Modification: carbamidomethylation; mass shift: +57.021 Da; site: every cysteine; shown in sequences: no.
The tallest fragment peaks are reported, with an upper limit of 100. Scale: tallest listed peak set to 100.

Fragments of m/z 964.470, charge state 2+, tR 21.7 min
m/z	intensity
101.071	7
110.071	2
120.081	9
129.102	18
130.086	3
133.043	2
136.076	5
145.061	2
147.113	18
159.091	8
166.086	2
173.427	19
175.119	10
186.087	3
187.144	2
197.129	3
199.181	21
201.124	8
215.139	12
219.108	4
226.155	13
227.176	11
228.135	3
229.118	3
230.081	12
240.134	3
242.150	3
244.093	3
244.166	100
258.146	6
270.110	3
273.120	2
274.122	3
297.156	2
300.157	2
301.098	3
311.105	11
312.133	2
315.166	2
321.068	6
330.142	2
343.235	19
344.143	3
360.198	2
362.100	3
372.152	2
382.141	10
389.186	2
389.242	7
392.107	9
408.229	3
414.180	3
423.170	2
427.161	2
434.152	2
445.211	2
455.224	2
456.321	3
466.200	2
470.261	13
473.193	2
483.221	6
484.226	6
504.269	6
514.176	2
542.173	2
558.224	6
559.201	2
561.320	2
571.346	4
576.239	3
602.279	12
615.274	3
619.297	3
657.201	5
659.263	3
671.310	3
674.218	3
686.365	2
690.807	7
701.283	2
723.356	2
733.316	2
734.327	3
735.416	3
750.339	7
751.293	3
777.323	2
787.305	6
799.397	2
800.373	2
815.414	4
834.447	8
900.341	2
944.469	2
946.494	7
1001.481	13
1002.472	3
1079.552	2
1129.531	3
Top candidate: LLGSGQNEQGEEDDIVPK
How sure: 99%
Other candidates: none
Modified residues: none | Elemental formula: C80H130N22O33 | Monoisotopic mass: 1926.9171 Da | Explained intensity: 42% | Bonds covered: 9 of 17 | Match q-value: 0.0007 | Order not fixed by the main ion series: G3-E8, G10-E11, E12-D13
Peaks accounted for:
101.071  imm. Q
129.102  y_1-H2O
130.086  y_1-NH3
147.113  y_1
199.181  a_2
226.155  y_2-H2O
227.176  b_2
240.134  int(LGS-H2O)
244.166  y_2
258.146  int(LGS)
273.120  int(SGQ)
315.166  int(LGSG)
330.142  int(GSGQ)
343.235  y_3
344.143  int(DDI)
372.152  int(QNE)
456.321  y_4
571.346  y_5
799.397  b_8
815.414  y_7
1001.481  y_9
1129.531  y_10

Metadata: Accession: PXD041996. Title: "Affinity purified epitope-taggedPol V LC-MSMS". This sample is of Arabidopsis thaliana origin. Digestion was done with trypsin. Fragmentation: HCD; instrument: Q Exactive.